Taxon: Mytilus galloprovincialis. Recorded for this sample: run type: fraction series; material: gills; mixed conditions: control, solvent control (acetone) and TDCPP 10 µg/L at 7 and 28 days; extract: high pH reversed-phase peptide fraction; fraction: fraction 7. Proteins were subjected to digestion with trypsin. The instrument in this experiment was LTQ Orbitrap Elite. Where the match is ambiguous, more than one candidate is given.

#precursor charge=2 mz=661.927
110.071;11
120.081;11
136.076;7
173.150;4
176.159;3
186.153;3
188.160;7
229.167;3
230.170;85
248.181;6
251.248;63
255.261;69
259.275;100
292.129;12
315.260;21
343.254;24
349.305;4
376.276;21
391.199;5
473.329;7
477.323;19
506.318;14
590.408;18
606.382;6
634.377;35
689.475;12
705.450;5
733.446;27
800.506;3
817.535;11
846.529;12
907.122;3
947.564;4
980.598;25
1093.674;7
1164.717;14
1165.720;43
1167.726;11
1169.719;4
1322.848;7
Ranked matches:
1. (+229.16)-IYQVITK(+229.16), very strong
Formula: C57[13C]8H109N11[15N]2O15; Explained intensity: 48%; From protein: Serine/threonine-protein kinase RIO1 (MGAL_10B021147, A0A8B6ETL5); Taxon: Mytilus galloprovincialis; Precursor neutral mass: 1321.839 Da
Fragment ions: 136.076: immonium Y | 230.170: whole tag | 315.260: a1 | 343.254: b1 | 376.276: y1 | 391.199: int(YQV) | 477.323: y2 | 506.318: b2 | 590.408: y3 | 606.382: a3 | 634.377: b3 | 689.475: y4 | 705.450: a4 | 733.446: b4 | 800.506: y5-NH3 | 817.535: y5 | 846.529: b5 | 980.598: y6 | 1322.848: parent